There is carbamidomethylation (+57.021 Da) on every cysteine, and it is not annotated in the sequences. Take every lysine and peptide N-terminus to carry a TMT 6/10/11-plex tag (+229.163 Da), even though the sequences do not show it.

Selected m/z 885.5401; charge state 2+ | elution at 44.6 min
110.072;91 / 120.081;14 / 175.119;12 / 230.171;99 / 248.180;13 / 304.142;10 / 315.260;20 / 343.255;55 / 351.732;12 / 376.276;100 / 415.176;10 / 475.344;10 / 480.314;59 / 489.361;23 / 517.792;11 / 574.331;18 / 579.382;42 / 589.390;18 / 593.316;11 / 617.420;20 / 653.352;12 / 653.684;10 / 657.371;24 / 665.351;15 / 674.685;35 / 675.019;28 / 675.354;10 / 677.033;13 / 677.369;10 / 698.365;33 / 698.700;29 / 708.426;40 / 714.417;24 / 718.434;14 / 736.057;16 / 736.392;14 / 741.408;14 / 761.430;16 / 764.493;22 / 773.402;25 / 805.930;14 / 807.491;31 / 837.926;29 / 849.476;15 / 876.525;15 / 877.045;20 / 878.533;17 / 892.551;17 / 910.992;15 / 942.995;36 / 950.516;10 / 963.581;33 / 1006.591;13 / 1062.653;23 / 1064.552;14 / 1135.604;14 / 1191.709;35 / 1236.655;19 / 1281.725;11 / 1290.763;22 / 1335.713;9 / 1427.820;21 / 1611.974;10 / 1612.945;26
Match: LHVEVAQFQLK
Certainty: almost certain, 99%
Modified residues: only the fixed ones
Elemental formula: C77[13C]8H138N18[15N]2O20
Precursor mass error: +2.9 ppm
Explained intensity: 52%
Bond coverage: 10 of 10
Organism: Rattus norvegicus
Order taken from the database: none
Ions assigned:
- immonium H, 110.072
- immonium F, 120.081
- cleaved tag, 230.171
- a1, 315.260
- b1, 343.255
- y1, 376.276
- b2, 480.314
- y2, 489.361
- b3, 579.382
- y3, 617.420
- b4, 708.426
- y10++, 714.417
- y4, 764.493
- b5, 807.491
- b6, 878.533
- y5, 892.551
- y6, 963.581
- b7, 1006.591
- y7, 1062.653
- b9, 1281.725
- y9, 1290.763
- y10, 1427.820

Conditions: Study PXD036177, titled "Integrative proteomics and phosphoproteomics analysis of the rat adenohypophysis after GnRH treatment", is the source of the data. The sample under study is from Rattus norvegicus. Experimental condition: material: adenohypophysis; multiplexed conditions: negative control and GnRH (gonadorelin) treated. Peptides were produced with trypsin as the protease. These are HCD spectra acquired on Q Exactive HF.